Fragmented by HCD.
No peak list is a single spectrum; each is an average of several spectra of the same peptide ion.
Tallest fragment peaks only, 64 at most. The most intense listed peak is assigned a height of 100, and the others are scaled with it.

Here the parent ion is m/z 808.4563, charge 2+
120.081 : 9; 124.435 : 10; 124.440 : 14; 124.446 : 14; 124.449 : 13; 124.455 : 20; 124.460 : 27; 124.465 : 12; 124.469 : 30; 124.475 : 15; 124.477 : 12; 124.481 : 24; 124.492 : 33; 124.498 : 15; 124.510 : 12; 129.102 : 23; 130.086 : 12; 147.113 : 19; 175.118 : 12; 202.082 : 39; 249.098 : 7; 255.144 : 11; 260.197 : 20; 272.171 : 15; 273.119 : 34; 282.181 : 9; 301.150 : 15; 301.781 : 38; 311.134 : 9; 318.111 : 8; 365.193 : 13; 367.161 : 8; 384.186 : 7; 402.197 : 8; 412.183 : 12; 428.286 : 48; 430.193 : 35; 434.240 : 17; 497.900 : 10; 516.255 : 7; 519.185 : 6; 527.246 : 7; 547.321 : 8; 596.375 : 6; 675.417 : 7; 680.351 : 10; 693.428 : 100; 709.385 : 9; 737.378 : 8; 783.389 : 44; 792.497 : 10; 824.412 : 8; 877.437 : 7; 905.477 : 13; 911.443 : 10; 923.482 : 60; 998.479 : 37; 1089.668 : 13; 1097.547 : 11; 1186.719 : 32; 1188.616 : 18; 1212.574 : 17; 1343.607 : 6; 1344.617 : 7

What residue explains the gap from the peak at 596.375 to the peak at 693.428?
The spacing comes out at 97.053. That corresponds to proline (P), residue mass 97.053.

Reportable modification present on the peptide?
None to report.

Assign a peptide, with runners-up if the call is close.
KGDEPPLSVPPAPALK (secure)

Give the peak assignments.
y1 (147.113) | y2 (260.197) | y4 (428.286) | y6 (596.375) | y7 (693.428) | y8 (792.497) | y11 (1089.668) | y12 (1186.719) | b3 (301.150) | b4 (430.193) | b5 (527.246) | b7 (737.378) | b8 (824.412) | b9 (923.482) | b12 (1188.616) | y1-H2O (129.102) | y1-NH3 (130.086) | b4-H2O (412.183) | b9-H2O (905.477) | a4 (402.197) | a7 (709.385) | PAL internal (282.181) | PPAPA internal (434.240) | PPAPAL internal (547.321)

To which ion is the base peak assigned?
The ion y7 gives the peak at m/z 693.428; it corresponds to the last 7 residues (PPAPALK), charge 1+.

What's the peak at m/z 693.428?
Ion: y7. m/z: 693.428. Corresponds to the last 7 residues (PPAPALK), charge 1+.

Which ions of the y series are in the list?
y1, y2, y4, y6, y7, y8, y11 and y12.